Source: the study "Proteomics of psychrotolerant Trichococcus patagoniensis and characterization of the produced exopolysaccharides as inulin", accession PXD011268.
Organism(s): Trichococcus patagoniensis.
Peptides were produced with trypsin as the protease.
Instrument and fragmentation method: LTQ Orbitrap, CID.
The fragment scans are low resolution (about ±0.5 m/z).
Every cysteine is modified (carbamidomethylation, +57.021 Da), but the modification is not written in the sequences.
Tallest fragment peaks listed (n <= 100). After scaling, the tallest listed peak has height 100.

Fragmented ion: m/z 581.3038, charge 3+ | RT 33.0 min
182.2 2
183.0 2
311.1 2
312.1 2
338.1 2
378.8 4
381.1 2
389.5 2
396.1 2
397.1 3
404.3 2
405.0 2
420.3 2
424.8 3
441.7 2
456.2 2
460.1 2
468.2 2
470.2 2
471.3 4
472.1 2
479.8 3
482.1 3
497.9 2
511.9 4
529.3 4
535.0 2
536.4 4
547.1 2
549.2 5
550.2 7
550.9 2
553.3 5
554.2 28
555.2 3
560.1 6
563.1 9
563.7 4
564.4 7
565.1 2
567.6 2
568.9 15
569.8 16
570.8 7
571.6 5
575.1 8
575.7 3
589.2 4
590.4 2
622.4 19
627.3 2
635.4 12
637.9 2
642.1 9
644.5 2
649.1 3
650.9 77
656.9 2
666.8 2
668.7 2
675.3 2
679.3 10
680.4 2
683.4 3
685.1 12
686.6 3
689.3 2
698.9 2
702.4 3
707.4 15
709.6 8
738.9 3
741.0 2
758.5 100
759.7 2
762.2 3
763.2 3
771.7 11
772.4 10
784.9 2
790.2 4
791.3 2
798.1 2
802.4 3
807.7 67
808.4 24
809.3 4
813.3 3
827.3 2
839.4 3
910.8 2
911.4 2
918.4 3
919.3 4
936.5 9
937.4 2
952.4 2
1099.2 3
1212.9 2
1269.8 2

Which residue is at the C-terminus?
That is arginine (R).

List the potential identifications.
QAELGSVM(ox)AHLAETLR (99%)

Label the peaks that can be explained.
311.1 b_3-H2O+ | 529.3 y_9++ | 569.8 y_10-H2O++ | 622.4 y_11++ | 642.1 y_12-H2O++ | 650.9 y_12++ | 685.1 b_7+ | 702.4 y_6+ | 707.4 y_13++ | 771.7 y_14++ | 807.7 y_15++ | 839.4 y_7+

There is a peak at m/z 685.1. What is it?
Ion: b_7+. m/z: 685.1. Corresponds to the first 7 residues (QAELGSV), charge 1+.

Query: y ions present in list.
y6, y7, y9, y11, y12, y13, y14 and y15.

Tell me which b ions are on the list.
b7.